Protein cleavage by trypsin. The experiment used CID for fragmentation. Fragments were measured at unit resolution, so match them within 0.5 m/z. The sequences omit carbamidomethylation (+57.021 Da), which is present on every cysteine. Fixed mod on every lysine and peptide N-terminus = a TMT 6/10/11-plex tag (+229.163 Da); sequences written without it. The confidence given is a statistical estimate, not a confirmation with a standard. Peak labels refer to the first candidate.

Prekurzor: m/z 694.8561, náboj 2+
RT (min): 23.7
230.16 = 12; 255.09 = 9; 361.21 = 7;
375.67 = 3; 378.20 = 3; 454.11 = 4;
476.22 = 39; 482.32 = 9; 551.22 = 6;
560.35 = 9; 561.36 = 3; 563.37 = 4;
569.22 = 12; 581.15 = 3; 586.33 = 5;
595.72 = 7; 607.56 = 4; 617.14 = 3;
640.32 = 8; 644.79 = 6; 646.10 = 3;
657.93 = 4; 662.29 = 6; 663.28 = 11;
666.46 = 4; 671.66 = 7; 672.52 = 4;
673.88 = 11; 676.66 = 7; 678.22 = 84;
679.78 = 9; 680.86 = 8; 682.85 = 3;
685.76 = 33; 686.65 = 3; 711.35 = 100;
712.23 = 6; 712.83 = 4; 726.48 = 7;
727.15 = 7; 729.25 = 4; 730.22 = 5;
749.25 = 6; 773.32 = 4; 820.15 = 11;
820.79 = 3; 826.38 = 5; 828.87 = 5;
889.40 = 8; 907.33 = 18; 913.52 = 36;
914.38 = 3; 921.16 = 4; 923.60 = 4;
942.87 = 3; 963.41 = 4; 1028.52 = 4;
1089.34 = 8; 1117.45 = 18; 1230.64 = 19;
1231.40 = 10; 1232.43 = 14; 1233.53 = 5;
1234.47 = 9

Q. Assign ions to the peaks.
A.
482.32 → y4
569.22 → y5
640.32 → y6
711.35 → y7
826.38 → y8
913.52 → y9
1028.52 → y10
361.21 → b1
476.22 → b2
678.22 → b4
749.25 → b5
907.33 → b7
1117.45 → b9
255.09 → y2-NH3
551.22 → y5-H2O
889.40 → b7-H2O
685.76 → prec-H2O 2+
712.23 → y7 isotope
914.38 → y9 isotope

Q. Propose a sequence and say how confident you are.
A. MDSDAASPLPR
Confidence: very strong, 99%

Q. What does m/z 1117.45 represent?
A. Ion b9 is the peak at m/z 1117.45: the first 9 residues (MDSDAASPL), charge 1+.